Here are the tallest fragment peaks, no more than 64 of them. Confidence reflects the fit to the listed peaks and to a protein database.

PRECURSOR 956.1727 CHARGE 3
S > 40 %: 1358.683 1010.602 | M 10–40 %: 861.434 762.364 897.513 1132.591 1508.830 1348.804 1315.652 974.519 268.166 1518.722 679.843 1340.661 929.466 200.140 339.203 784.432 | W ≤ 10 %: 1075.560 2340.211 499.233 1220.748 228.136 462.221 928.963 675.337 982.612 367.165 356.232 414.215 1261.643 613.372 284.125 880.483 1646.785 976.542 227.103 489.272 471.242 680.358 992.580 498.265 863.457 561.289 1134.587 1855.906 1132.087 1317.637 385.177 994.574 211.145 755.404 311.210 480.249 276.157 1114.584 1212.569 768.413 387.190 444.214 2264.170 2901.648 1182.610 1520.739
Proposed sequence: KASLNVGNILPLGAC(cam)PEGTIVSNVE(cam)EK [high, 85%]; other [very low, 15%]
Modifications: carbamidomethylation on C15 and carbamidomethylation on E25 | Calculated monoisotopic mass: 2865.4906 Da | Precursor error: +2.0 ppm | Intensity explained: 81% | Bond coverage: 18 of 26 | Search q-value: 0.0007 | Measured neutral mass: 2865.496 Da
Peaks accounted for:
276.16 y2
462.22 y3
561.29 y4
675.34 y5
762.36 y6
861.43 y7
974.52 y8
1075.56 y9
1132.59 y10
1261.64 y11
1358.68 y12
679.84 y12^2+
1518.72 y13
1646.79 y15
928.96 y17^2+
200.14 b2
613.37 b6
784.43 b8
897.51 b9
1010.60 b10
1220.75 b12
1348.80 b14
1508.83 b15
444.21 y3-H2O
1114.58 y10-H2O
1340.66 y12-H2O
880.48 b9-NH3
992.58 b10-H2O
982.61 a10
211.15 LP internal
227.10 PE internal
228.14 LN internal
268.17 PLG internal
284.13 PEG internal
339.20 PLGA internal
499.23 PLGAC(cam) internal
929.47 y17^2+ iso1

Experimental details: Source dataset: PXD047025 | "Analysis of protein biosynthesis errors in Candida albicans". Material from Candida albicans was analysed. The sample: strain: T0; genotype: wild type; material: cells; medium: YPD; time: exponential phase (OD 1.0-1.5). For digestion, trypsin was used. Mass spectrometer: Q Exactive.